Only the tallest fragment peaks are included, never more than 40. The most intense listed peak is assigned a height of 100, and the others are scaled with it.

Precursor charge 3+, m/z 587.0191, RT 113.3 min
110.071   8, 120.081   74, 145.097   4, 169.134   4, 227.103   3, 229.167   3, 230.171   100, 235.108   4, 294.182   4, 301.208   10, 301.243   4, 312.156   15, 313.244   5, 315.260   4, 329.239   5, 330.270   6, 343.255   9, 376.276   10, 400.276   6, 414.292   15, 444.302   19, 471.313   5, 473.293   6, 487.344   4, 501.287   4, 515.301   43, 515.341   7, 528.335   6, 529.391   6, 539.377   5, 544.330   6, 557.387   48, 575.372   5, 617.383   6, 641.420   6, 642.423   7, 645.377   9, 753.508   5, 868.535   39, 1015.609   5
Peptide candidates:
#1 [TMT6plex]-ITLPVDFVTAD[Dehydrated]K[TMT6plex] (90%)
Backbone bonds with an ion: 10 of 11 | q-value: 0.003 | From protein: Phosphoglycerate kinase 1 (PGK1, P00558) | Protein positions: 280-291 | Stretches of unproven order: P4-V5
Peaks accounted for: 376.276: y1, 473.293: y2, 544.330: y3, 645.377: y4, 343.255: b1, 444.302: b2, 557.387: b3, 753.508: b5, 868.535: b6, 1015.609: b7, 539.377: b3-H2O, 315.260: a1, 529.391: a3, 312.156: int(PVD), 120.081: immonium F, 230.171: intact tag

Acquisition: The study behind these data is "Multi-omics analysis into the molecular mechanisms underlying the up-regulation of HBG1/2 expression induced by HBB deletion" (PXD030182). Sample from Homo sapiens. Conditions of this sample: strain: HUDEP2; material: cells; mixed conditions: wild type and HBB knockout. Protein cleavage by trypsin. How were the spectra acquired? On LTQ Orbitrap, using HCD.